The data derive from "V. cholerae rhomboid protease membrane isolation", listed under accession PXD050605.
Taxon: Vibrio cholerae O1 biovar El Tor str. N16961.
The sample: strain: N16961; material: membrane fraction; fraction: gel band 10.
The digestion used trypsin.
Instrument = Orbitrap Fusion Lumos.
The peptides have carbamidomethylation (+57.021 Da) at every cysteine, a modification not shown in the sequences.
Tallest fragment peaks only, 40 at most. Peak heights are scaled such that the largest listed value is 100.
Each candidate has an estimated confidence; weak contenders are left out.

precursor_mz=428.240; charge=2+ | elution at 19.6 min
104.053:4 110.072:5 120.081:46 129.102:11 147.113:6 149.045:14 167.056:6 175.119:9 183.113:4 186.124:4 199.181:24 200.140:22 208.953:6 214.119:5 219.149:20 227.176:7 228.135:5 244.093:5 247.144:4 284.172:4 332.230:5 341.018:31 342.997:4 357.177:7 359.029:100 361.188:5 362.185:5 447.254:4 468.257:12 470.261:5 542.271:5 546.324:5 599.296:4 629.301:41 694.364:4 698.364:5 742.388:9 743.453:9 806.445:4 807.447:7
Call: LLSYGFR - near certain
Modifications: none
Chemical formula: C41H62N10O10
Calculated mass: 854.4650 Da
Share of listed intensity explained: 30%
Backbone bonds with an ion: 4 of 6
Measured neutral mass: 854.465 Da
Order not fixed by the main ion series: Y4-F6
Marked peaks: {"imm(F)": 120.081, "y1": 175.119, "a2": 199.181, "b2": 227.176, "y3-NH3": 362.185, "y4": 542.271, "y5": 629.301, "y6": 742.388}
Looks chimeric with: FVNILM(ox)VDGKK [z=3] - y1 147.113, b2 247.144, y3 332.230, b3 361.188, y4 447.254, y5 546.324, y7 806.445